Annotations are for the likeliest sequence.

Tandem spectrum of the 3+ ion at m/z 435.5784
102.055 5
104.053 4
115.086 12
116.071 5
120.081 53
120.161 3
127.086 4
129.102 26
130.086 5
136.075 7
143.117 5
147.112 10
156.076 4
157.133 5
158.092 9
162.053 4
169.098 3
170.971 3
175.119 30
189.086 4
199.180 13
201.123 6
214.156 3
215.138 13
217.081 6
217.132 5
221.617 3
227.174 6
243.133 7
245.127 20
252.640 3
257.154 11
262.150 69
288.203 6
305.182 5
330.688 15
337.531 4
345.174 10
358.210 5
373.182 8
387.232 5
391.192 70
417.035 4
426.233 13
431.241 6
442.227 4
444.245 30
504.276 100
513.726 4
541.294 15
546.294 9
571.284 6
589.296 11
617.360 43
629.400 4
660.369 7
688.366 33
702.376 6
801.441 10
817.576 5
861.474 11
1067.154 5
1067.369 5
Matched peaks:
102.055	immonium E
120.081	immonium F
158.092	y1-17
175.119	y1
189.086	a2
199.180	internal LL-28
215.138	internal LE-28
217.081	b2
227.174	internal LL
243.133	internal LE
245.127	y2-17
252.640	y4^2+
262.150	y2
345.174	b3
358.210	internal PFL
373.182	y3-18
391.192	y3
426.233	b4-18
431.241	y7^2+
444.245	b4
504.276	y4
541.294	b5
617.360	y5
660.369	a6
688.366	b6
801.441	b7
861.474	y7
Proposed peptide: TDKVPFLLESR
How sure: 0.99
Molecular formula: C59H97N15O18 | Monoisotopic mass: 1303.7136 Da | Matched intensity: 72% | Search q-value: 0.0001 | Taxon: Marchantia polymorpha | Observed mass: 1303.713 Da | Order taken from the database: T1-D2

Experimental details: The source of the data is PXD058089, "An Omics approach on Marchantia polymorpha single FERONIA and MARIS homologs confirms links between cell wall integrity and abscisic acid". The origin of the sample is Marchantia polymorpha. Sample conditions: run type: fraction series; material: thallus with rhizoids; pooled conditions: Tak-1, Tak-2, Mpfer-1, Mpmri-1; extract: strong cation exchange fractionation; fraction: SCX fraction 7. Digestion enzyme: trypsin. Setup: Q Exactive Plus, HCD.